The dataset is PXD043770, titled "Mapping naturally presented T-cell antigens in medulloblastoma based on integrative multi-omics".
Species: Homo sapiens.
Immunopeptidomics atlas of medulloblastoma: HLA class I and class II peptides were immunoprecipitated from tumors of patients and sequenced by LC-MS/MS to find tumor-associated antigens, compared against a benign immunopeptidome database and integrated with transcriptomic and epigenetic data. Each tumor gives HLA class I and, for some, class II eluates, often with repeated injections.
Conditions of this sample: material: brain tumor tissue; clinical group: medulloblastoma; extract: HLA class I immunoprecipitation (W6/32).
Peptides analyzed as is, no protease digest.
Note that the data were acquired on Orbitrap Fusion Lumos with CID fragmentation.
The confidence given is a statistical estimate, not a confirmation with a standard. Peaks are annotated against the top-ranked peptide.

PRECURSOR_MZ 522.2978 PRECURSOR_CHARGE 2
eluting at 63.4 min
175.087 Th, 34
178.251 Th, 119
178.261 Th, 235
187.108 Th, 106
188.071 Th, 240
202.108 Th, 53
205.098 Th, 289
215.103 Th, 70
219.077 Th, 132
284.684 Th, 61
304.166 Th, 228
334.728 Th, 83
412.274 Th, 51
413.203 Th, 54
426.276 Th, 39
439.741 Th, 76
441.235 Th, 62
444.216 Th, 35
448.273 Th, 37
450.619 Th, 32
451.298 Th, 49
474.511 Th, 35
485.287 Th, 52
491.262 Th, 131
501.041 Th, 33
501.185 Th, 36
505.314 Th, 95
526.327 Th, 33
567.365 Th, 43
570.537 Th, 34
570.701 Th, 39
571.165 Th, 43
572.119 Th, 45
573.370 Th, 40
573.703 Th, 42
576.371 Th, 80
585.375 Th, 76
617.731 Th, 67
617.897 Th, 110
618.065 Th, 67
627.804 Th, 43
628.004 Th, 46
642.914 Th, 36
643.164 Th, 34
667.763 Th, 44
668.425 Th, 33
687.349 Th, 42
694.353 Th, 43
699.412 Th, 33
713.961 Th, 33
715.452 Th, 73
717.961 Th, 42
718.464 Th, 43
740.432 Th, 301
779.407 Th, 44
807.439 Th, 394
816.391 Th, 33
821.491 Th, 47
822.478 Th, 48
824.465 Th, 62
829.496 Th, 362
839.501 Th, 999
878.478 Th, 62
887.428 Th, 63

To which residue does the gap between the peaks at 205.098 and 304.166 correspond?
The interval measures 99.068 and matches valine (V), residue mass 99.068.

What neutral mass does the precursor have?
The neutral mass is 1042.581 Da, from (m/z − 1.00728) × 2.

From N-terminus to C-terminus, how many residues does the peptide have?
It has 9 residues.

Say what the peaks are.
205.098	y1
304.166	y2
715.452	y6
829.496	y7
215.103	b2
740.432	b7
839.501	b8
821.491	b8-H2O
822.478	b8-NH3
187.108	a2

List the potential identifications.
DVNGKIIVW (almost certain, 99%)

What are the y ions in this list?
y1, y2, y6 and y7.

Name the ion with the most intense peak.
m/z 839.501 is labelled b8, which refers to the first 8 residues (DVNGKIIV), charge 1+.